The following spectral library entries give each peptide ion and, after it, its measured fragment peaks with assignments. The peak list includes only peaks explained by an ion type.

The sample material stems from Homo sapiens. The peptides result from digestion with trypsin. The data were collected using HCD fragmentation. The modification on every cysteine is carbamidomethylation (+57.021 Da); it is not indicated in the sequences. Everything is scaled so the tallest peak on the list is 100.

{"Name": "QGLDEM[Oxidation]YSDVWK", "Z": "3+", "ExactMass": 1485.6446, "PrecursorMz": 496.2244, "mz": [129.102, 130.086, 136.076, 147.113, 159.092, 245.077, 282.147, 302.135, 333.193, 366.130, 392.112, 396.188, 397.176, 414.199, 432.262, 525.227, 543.236, 547.288, 634.319, 672.269, 690.280, 797.385], "intensity": [27, 29, 100, 37, 62, 12, 11, 6, 53, 13, 12, 37, 17, 15, 28, 22, 24, 30, 71, 15, 11, 57], "assignment": ["y1-18", "y1-17", "immonium Y", "y1", "immonium W", "int(DE)", "b3-17", "int(SDV)", "y2", "int(YSD)", "int(DEM[Oxidation])", "b4-18", "b4-17", "b4", "y3", "b5-18", "b5", "y4", "y5", "b6-18", "b6", "y6"]}
Assignment confidence: 0.99

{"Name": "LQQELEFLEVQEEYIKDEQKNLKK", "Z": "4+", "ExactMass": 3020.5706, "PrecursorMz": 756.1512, "mz": [120.081, 129.102, 136.076, 147.113, 215.139, 225.123, 228.134, 240.097, 242.150, 243.134, 258.108, 275.207, 353.182, 369.139, 370.208, 371.191, 387.150, 390.201, 482.221, 499.251, 502.334, 703.905, 741.378, 768.424, 832.944, 887.973, 896.974, 946.509, 1002.028, 1002.548, 1011.031, 1067.568, 1130.655, 1141.107, 1243.733, 1406.804], "intensity": [47, 66, 25, 29, 32, 34, 22, 25, 100, 65, 62, 39, 24, 31, 24, 31, 22, 23, 34, 30, 31, 21, 43, 26, 35, 26, 43, 53, 24, 45, 60, 50, 53, 21, 25, 21], "assignment": ["immonium F", "y1-18", "immonium Y", "y1", "int(EL-28)", "b2-17", "int(VQ)", "int(QE-18)", "b2", "int(EL)", "int(QE)", "y2", "b3-17", "int(QEE-18)", "b3", "int(QEL)", "int(QEE)", "int(LEF)", "b4-17", "b4", "y4", "y11^2", "b6", "y12^2", "y13^2", "y14-18^2", "y14^2", "y15^2", "y16-18^2", "y8", "y16^2", "y17^2", "y9", "y18^2", "y10", "y11"]}
Assignment confidence: 0.99

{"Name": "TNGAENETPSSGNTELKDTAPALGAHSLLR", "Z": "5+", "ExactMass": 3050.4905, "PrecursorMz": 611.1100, "mz": [129.067, 157.099, 175.121, 185.094, 216.100, 226.084, 244.095, 258.112, 273.122, 344.161, 377.224, 433.769, 488.325, 517.815, 587.248, 625.383, 661.371, 684.375, 696.425, 699.269, 713.387, 716.291, 745.736, 753.450, 800.322, 866.533, 1034.623, 1069.569], "intensity": [6, 5, 5, 6, 14, 13, 23, 6, 6, 5, 7, 8, 6, 58, 6, 17, 8, 7, 7, 17, 44, 21, 100, 45, 6, 17, 39, 6], "assignment": ["int(GA)", "int(PS-28)", "y1", "int(PS)", "b2", "int(EN-18)", "int(EN)", "int(GAE)", "b3", "b4", "y7^2", "y8^2", "y4", "y10^2", "b6", "y5", "y13^2", "y20^3", "y6", "b7-17", "y21^3", "b7", "y22^3", "y7", "b8-17", "y8", "y10", "y21^2"]}
Assignment confidence: 0.99